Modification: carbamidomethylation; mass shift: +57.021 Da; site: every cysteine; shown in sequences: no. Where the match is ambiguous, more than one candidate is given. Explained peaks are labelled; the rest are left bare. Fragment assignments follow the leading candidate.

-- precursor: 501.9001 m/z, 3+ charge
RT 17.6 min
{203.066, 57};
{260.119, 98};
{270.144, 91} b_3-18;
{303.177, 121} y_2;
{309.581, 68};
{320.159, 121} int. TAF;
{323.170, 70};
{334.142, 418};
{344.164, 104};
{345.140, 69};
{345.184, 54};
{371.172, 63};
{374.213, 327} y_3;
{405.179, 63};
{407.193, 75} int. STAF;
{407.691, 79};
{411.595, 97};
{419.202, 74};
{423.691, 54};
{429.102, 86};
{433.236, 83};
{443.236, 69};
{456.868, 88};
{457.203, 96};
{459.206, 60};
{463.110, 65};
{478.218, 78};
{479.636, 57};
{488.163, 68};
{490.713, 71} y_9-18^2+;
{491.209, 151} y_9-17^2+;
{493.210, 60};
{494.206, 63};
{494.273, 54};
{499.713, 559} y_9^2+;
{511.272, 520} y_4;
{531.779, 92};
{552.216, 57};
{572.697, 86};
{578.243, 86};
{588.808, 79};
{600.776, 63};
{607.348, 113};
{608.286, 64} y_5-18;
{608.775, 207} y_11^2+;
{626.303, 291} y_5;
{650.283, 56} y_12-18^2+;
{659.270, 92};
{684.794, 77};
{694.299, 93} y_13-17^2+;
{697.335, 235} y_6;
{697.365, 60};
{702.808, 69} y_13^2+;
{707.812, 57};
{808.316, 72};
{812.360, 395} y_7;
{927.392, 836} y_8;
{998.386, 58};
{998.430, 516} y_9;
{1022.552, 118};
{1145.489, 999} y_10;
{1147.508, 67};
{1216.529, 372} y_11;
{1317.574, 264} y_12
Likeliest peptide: VSTAFADDADHAQR
Match confidence: 99%
Alternatives: nothing close
Calculated mass: 1502.6750 Da
Precursor mass error: +2.3 ppm
Protein's organism: Caulobacter vibrioides
Observed mass: 1502.678 Da
Residues the ladder does not order: Q13-R14

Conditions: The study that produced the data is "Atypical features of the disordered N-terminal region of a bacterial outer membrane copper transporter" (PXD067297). The sample analysed here came from Caulobacter vibrioides NA1000. Sample details: strain: NA1000; medium: PYE. Digested with trypsin. The instrument in this experiment was timsTOF Pro.